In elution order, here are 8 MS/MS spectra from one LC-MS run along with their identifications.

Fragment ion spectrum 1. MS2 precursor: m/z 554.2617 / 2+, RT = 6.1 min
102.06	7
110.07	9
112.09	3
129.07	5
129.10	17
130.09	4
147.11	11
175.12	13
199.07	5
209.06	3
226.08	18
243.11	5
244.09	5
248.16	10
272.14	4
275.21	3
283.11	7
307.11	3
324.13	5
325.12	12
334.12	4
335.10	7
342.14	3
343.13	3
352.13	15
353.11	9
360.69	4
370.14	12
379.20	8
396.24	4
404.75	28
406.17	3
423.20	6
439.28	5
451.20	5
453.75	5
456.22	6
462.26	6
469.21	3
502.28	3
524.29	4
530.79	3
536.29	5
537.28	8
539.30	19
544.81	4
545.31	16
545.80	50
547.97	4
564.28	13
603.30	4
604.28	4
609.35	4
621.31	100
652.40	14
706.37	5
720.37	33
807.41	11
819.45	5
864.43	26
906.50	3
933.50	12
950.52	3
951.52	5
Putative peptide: ENGSVGGQMTK (confident, 99%)
Mods: none | Explained intensity: 47% | Bond coverage: 8 of 10 | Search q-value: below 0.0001 | Source protein: Small, acid-soluble spore proteins, alpha/beta type (DEACI_2463, A0A8S0WPA8) | Taxon: Acididesulfobacillus acetoxydans | Precursor neutral mass: 1106.509 Da | Residues the ladder does not order: E1-N2, G7-Q8
Marked peaks: a(1) 102.06, y(1)-18 129.10, y(1)-17 130.09, y(1) 147.11, b(2)-18 226.08, internal GGQ 243.11, b(2) 244.09, y(2) 248.16, b(3)-18 283.11, y(7)^2+ 360.69, b(4)-18 370.14, y(3) 379.20, b(5)-18 469.21, y(5) 564.28, y(6)-18 603.30, y(6)-17 604.28, y(6) 621.31, y(7) 720.37, y(8) 807.41, y(9) 864.43
Probable second peptide in the scan: SPDRHLINR (2+, m/z 554.31): y(1) 175.12, b(4) 456.22, y(5) 652.40, b(6) 706.37, b(7) 819.45, b(8) 933.50

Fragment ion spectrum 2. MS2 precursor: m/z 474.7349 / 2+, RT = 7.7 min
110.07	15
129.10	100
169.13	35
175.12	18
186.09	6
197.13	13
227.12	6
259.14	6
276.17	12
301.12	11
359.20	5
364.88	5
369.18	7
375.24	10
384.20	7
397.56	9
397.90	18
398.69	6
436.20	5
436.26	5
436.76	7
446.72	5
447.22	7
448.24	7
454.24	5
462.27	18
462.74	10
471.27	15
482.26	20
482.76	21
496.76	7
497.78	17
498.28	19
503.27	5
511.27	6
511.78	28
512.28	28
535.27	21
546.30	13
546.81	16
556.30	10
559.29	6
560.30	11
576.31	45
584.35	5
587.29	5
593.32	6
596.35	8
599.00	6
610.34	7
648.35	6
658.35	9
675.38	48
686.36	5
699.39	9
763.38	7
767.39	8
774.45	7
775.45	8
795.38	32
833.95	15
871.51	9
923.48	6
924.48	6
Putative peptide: ANDIVNM(ox)R (probable, 90%)
Mods: oxidation on M7 | Explained intensity: 11% | Bond coverage: 5 of 7 | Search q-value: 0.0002 | Source protein: Cobyric acid synthase (cobQ, A0A8S0W8L8) | Taxon: Acididesulfobacillus acetoxydans | Precursor neutral mass: 947.455 Da | Residues the ladder does not order: A1-N2, N6-M7
Marked peaks: y(1) 175.12, b(2) 186.09, b(3) 301.12, y(3) 436.20, y(4)-64 471.27, y(4) 535.27, y(5)-64 584.35, y(5) 648.35, y(6) 763.38
Probable second peptide in the scan: VKGTVDREHPVVNSVTR (4+, m/z 474.01): y(2) 276.17, y(3) 375.24, y(4) 462.27, y(5) 576.31, y(6) 675.38, y(7) 774.45

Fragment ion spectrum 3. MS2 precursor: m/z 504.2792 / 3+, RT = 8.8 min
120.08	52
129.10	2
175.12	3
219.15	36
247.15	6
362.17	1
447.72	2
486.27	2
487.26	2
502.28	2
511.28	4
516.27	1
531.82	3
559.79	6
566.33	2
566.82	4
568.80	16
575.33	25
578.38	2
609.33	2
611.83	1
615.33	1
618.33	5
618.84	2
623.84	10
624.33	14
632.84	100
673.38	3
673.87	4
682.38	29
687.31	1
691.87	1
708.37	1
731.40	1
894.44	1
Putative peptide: FVDSGGRVDRFKK (probable, 90%)
Mods: none | Explained intensity: 84% | Bond coverage: 5 of 12 | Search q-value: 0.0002 | Source protein: Large ribosomal subunit protein bL31 (rpmE, A0A8S0W1R1) | Taxon: Acididesulfobacillus acetoxydans | Precursor neutral mass: 1509.816 Da | Residues the ladder does not order: G5-D9, R10-K13
Marked peaks: imm(F) 120.08, y(1)-18 129.10, a(2) 219.15, b(2) 247.15, b(3) 362.17, y(9)^2+ 531.82, y(10)-18^2+ 566.33, y(10)-17^2+ 566.82, y(10)^2+ 575.33, y(4) 578.38, y(11)-18^2+ 623.84, y(11)-17^2+ 624.33, y(11)^2+ 632.84, y(12)-18^2+ 673.38, y(12)-17^2+ 673.87, y(12)^2+ 682.38

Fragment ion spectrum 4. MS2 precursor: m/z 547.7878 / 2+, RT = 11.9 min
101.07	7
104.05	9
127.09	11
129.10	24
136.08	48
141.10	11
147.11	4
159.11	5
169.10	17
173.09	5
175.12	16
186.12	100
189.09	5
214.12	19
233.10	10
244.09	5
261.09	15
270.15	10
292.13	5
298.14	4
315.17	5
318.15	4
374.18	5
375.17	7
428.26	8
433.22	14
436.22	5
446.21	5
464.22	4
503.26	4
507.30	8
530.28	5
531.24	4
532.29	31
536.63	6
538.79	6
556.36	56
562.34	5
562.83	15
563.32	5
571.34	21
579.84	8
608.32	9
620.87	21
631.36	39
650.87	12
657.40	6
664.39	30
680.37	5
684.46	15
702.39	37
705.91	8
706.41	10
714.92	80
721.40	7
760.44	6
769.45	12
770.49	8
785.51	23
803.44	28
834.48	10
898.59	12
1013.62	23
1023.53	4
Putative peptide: MELIDAM(ox)KK (probable, 90%)
Mods: oxidation on M7 | Explained intensity: 11% | Bond coverage: 4 of 8 | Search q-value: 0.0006 | Precursor neutral mass: 1093.561 Da | Residues the ladder does not order: M1-E2, D5-K8
Marked peaks: imm(M) 104.05, y(1)-18 129.10, y(1) 147.11, a(2) 233.10, b(2) 261.09, b(3) 374.18, y(5) 608.32, y(6)-64 657.40, y(6) 721.40, y(7)-64 770.49, y(7) 834.48

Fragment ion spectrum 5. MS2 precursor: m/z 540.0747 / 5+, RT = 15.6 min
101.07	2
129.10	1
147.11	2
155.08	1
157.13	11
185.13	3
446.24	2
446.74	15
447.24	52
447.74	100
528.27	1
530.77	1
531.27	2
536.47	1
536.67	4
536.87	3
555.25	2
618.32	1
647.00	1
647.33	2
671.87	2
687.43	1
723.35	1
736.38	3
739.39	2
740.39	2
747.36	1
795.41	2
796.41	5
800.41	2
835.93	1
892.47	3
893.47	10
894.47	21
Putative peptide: QTARDPAQGTAQEAAEEARRESVPK (probable, 90%)
Mods: none | Explained intensity: 10% | Bond coverage: 5 of 24 | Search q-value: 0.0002 | Source protein: Exo-alpha-sialidase (DEACI_2063, A0A8S0Y4R9) | Taxon: Acididesulfobacillus acetoxydans | Precursor neutral mass: 2695.337 Da | Residues the ladder does not order: Q1-T10, A14-P24
Marked peaks: a(1) 101.07, y(1)-18 129.10, y(1) 147.11, precursor-18^5+ 536.47, precursor-17^5+ 536.67, precursor-17^5+ isotope 536.87, b(5)-17 555.25, y(12)^2+ 671.87, b(7)-17 723.35, y(13)^2+ 736.38, y(14)^2+ 800.41, y(15)^2+ 835.93

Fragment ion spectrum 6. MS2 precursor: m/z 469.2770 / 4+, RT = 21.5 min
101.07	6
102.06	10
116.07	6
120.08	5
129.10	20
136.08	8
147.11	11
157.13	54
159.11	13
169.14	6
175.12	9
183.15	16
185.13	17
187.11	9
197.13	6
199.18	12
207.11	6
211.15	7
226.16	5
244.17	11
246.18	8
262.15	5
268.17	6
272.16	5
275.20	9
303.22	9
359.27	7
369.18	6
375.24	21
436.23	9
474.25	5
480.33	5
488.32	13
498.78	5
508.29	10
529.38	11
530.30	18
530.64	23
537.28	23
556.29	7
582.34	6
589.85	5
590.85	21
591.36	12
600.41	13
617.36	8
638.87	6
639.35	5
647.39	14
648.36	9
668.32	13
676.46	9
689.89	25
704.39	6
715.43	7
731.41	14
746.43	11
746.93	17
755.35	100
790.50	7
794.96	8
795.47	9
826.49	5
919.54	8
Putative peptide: VSVPLAELRPVPEDKPK (probable, 90%)
Mods: none | Explained intensity: 26% | Bond coverage: 7 of 16 | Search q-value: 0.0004 | Source protein: Endonuclease MutS2 (mutS2, A0A8S0XAJ9) | Taxon: Acididesulfobacillus acetoxydans | Precursor neutral mass: 1873.079 Da | Residues the ladder does not order: V1-S2, A6-E7, L8-K15
Marked peaks: imm(E) 102.06, y(1)-18 129.10, y(1) 147.11, a(2) 159.11, b(2) 187.11, y(2)-18 226.16, y(2) 244.17, b(3)-18 268.17, y(14)^3+ 530.30, y(14)^3+ isotope 530.64, y(10)^2+ 589.85, y(12)^2+ 689.89, y(13)^2+ 746.43, y(13)^2+ isotope 746.93, y(14)^2+ 794.96, y(14)^2+ isotope 795.47
Probable second peptide in the scan: IIRPPVNEIISR (3+, m/z 469.62): y(1) 175.12, y(2) 262.15, y(3) 375.24, b(4) 480.33, y(4) 488.32, y(5) 617.36, b(6) 676.46, y(6) 731.41, b(7) 790.50, b(8) 919.54

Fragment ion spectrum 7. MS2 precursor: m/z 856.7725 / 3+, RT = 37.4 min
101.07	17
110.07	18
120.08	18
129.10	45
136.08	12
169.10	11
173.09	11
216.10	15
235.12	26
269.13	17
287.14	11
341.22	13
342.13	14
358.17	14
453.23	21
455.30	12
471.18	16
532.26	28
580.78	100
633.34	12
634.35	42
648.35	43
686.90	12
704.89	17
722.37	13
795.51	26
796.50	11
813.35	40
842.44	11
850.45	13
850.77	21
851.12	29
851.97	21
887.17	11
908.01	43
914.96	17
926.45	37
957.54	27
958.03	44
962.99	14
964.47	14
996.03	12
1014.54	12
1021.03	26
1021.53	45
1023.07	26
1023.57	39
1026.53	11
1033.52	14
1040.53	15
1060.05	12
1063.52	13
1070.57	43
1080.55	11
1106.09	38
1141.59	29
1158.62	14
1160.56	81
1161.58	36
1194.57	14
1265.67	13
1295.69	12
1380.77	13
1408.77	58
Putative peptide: GTQAAVLVDRFHIPHISTGDMFR (probable, 90%)
Mods: none | Explained intensity: 55% | Bond coverage: 13 of 22 | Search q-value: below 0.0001 | Source protein: Adenylate kinase (adk, A0A8S0WEI5) | Taxon: Acididesulfobacillus acetoxydans | Precursor neutral mass: 2567.296 Da | Residues the ladder does not order: G1-Q3, D9-F11, S17-D20, M21-R23
Marked peaks: imm(Q) 101.07, imm(H) 110.07, imm(F) 120.08, internal PH 235.12, b(3)-18 269.13, b(3) 287.14, b(4) 358.17, y(3) 453.23, y(9)^2+ 532.26, y(10)^2+ 580.78, b(12)^2+ 648.35, b(13)^2+ 704.89, y(7) 813.35, precursor-18^3+ 850.77, y(15)^2+ 914.96, y(8) 926.45, y(16)^2+ 964.47, y(17)^2+ 1021.03, y(17)^2+ isotope 1021.53, y(9) 1063.52, y(18)^2+ 1070.57, y(19)^2+ 1106.09, y(20)^2+ 1141.59, b(11) 1158.62, y(10) 1160.56, b(12) 1295.69, a(13) 1380.77, b(13) 1408.77

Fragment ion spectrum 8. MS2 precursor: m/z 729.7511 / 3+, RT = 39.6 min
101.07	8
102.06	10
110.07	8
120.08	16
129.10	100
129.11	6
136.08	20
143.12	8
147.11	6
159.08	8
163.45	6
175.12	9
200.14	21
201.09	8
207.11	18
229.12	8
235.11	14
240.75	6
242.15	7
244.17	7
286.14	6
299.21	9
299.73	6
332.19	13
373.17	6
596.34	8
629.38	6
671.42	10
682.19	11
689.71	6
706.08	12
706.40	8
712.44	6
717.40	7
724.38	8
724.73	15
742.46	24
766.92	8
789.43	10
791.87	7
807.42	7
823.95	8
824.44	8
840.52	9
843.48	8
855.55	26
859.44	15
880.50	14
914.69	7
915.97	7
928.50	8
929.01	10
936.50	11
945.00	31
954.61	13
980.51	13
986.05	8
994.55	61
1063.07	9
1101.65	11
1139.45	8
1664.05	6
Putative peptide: AKVELNLLDRLKEAFDQGK (probable, 90%)
Mods: none | Explained intensity: 45% | Bond coverage: 8 of 18 | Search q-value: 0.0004 | Source protein: Ribosome-binding ATPase YchF (ychF, A0A8S0WVQ8) | Taxon: Acididesulfobacillus acetoxydans | Precursor neutral mass: 2186.231 Da | Residues the ladder does not order: A1-K2, L7-D9, R10-D16, Q17-G18
Marked peaks: imm(Q) 101.07, imm(E) 102.06, imm(F) 120.08, y(1)-18 129.10, imm(R) 129.11, y(1) 147.11, b(2) 200.14, b(3) 299.21, y(3) 332.19, y(10)^2+ 596.34, y(13)^2+ 766.92, y(14)^2+ 823.95, y(15)^2+ 880.50, b(16)^2+ 928.50, y(16)-17^2+ 936.50, y(16)^2+ 945.00, y(17)-17^2+ 986.05, y(17)^2+ 994.55

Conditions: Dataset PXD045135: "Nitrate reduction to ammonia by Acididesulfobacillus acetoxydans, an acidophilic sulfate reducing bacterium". The origin of the sample is Acididesulfobacillus acetoxydans. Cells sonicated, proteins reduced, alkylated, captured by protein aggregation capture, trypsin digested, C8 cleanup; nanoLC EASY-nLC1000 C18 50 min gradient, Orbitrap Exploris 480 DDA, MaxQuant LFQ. Experimental condition: strain: DSM 29876; material: cells; medium: anoxic basal medium with glycerol and yeast extract; time: mid-exponential phase; treatment: sulfate as electron acceptor (20 mM sulfate). The sample was digested using trypsin. Run on Orbitrap Exploris 480, fragmented with HCD.